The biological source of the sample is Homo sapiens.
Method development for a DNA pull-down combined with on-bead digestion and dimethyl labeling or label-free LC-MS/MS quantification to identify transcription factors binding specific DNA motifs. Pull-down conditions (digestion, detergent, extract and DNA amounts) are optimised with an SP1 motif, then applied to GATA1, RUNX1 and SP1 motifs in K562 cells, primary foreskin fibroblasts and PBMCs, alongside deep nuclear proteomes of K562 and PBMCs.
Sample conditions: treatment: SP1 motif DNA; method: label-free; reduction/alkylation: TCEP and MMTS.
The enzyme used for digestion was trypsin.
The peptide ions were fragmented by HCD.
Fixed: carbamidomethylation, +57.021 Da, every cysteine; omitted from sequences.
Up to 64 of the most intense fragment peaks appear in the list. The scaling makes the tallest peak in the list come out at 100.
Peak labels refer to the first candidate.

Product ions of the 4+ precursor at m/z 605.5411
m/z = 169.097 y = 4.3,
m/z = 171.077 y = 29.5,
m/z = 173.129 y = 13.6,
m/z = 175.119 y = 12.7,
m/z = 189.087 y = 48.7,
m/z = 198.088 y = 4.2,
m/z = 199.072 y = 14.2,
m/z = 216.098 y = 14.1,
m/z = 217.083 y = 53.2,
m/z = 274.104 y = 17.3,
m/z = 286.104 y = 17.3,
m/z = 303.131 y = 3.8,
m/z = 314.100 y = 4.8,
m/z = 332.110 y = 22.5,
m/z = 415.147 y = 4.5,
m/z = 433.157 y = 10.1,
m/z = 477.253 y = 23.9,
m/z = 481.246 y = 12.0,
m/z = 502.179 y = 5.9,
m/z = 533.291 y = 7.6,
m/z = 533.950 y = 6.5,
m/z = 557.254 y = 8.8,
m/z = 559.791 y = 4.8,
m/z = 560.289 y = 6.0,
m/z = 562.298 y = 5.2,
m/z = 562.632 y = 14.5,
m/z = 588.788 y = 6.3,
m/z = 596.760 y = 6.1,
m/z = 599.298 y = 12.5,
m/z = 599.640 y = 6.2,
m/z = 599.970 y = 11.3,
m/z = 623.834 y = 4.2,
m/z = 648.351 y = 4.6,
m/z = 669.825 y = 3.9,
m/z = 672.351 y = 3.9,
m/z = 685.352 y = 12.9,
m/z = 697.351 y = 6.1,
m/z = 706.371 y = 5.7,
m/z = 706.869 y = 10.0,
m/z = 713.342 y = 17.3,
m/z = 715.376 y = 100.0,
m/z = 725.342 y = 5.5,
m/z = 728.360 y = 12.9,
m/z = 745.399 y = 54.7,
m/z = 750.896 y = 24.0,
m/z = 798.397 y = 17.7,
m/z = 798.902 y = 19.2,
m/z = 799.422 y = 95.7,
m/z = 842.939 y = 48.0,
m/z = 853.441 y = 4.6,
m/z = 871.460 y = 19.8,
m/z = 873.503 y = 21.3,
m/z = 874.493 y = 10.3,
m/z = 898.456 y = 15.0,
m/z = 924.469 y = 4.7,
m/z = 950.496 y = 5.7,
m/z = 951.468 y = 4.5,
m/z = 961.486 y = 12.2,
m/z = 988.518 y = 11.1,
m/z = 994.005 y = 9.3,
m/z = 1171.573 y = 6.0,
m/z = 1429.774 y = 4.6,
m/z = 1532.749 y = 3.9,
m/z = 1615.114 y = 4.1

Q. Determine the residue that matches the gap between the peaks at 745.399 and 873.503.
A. Delta = 128.104; match: lysine (K) (residue mass 128.095).

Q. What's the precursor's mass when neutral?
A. 2418.135 Da, which is the difference m/z − 1.00728 multiplied by 4.

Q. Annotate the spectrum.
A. 175.12 y1; 648.35 y5; 745.40 y6; 873.50 y7; 988.52 y8; 715.38 y12^2; 477.25 y12^3; 750.90 y13^2; 799.42 y14^2; 533.29 y14^3; 842.94 y15^2; 562.30 y15^3; 950.50 y17^2; 994.01 y18^2; 217.08 b2; 332.11 b3; 433.16 b4; 706.37 y12-H2O^2; 706.87 y12-NH3^2; 898.46 y16-NH3^2; 199.07 b2-H2O; 314.10 b3-H2O; 415.15 b4-H2O; 502.18 b5-H2O; 189.09 a2; 169.10 int PA; 198.09 int SQ-H2O; 216.10 int SQ; 303.13 int SSQ; 685.35 int PSEKDK

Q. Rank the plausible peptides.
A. TDDTSSQSPAPSEKDKPSSWLR 99%

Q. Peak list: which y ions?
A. y1, y5, y6, y7, y8, y12, y13, y14, y15, y17 and y18.

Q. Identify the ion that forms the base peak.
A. The identity of the m/z 715.376 peak is y12^2: the last 12 residues (PSEKDKPSSWLR), charge 2+.

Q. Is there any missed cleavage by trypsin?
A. It contains 1, located after K14.

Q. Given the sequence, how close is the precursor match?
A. The computed m/z is 605.5398; the error is therefore +2.2 ppm.